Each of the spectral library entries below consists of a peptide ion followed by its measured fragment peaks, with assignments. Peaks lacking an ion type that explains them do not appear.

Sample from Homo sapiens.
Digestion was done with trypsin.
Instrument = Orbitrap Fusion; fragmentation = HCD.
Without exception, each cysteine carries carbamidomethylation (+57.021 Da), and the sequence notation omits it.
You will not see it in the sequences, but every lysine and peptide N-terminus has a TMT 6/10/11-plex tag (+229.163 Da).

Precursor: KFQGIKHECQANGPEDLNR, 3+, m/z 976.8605
175.119 279 y1
230.170 305 tag ion
402.246 679 y3
517.272 169 y4
587.429 168 b1
695.462 271 b6(2+)
743.367 93 y6
763.993 205 b7(2+)
764.494 216 b7(2+) isotope
800.389 195 y7
828.513 221 b8(2+)
862.550 99 b3
908.536 81 b9(2+)
914.428 159 y8
948.966 119 y14(2+)
970.859 188 precursor-H2O(3+)
971.189 999 precursor-NH3(3+)
972.549 215 b10(2+)
985.464 138 y9
1008.087 126 b11(2+)
1032.658 104 b5
1065.099 229 b12(2+)
1093.606 141 b13(2+)
1113.532 87 y10
1171.582 140 y18(2+)
1206.659 117 b15(2+)
1264.169 567 b16(2+)
1273.554 265 y11
1377.718 320 b18(2+)
1402.602 189 y12
1539.658 175 y13
Chance of being right: 0.99

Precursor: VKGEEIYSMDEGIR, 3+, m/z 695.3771
136.076 149 Imm-Y
175.119 421 y1
230.170 995 tag ion
301.243 183 a1
329.238 423 b1
345.224 357 y3
436.783 263 b4(2+)
474.266 814 y4
501.305 629 b5(2+)
557.847 402 b6(2+)
639.379 361 b7(2+)
682.895 209 b8(2+)
689.371 243 precursor-H2O(3+)
805.929 999 b10(2+)
807.363 239 y7
870.448 187 b11(2+)
878.442 121 y13(2+)
878.942 161 y13(2+) isotope
898.962 343 b12(2+)
955.492 140 b13(2+)
970.425 337 y8
1083.519 155 y9
Chance of being right: 0.99

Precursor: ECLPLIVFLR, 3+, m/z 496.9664
120.081 50 Imm-F
133.043 18 Imm-C(cam)
158.092 29 y1-NH3
175.119 168 y1
183.149 139 int LP-CO
185.165 33 int IV-CO
211.144 85 int LP
213.160 46 int IV
219.149 29 int VF-CO
227.175 16 int LI
230.170 54 tag ion
233.165 39 int FL-CO
247.144 31 int VF
261.159 26 int FL
271.177 82 y2-NH3
288.203 46 y2
324.229 37 int LPL
331.217 17 a1
359.212 113 b1
360.231 26 int IVF
418.245 67 y3-NH3
423.296 15 int PLIV
429.285 30 y7(2+)
435.271 283 y3
491.249 110 a2
517.313 20 y4-NH3
519.243 854 b2
534.340 641 y4
570.365 11 int PLIVF
604.333 229 a3
632.328 999 b3
647.424 771 y5
729.381 62 b4
760.509 276 y6
814.470 87 a5
840.533 14 y7-NH3
842.465 386 b5
857.561 360 y7
927.547 10 a6
955.548 55 b6
Chance of being right: 0.99

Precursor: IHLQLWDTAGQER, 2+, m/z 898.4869
110.071 166 Imm-H
175.119 367 y1
230.170 985 tag ion
251.150 117 int HL
315.259 403 a1
343.254 631 b1
452.319 119 a2
480.313 590 b2
492.294 67 int HLQL
560.279 65 y5
565.402 96 a3
568.325 72 b7(2+)
593.397 287 b3
609.845 74 b8-H2O(2+)
644.302 65 y6-NH3
661.326 999 y6
693.460 63 a4
721.456 330 b4
727.362 186 y12(2+)
776.355 202 y7
834.538 236 b5
889.977 362 precursor-NH3(2+)
962.433 384 y8
1075.517 375 y9
1135.647 434 b7
1185.559 81 y10-H2O
1186.559 138 y10-NH3
1203.574 526 y10
1307.728 74 b9
1316.659 627 y11
1436.696 113 y12-NH3
1453.719 802 y12
Chance of being right: 0.99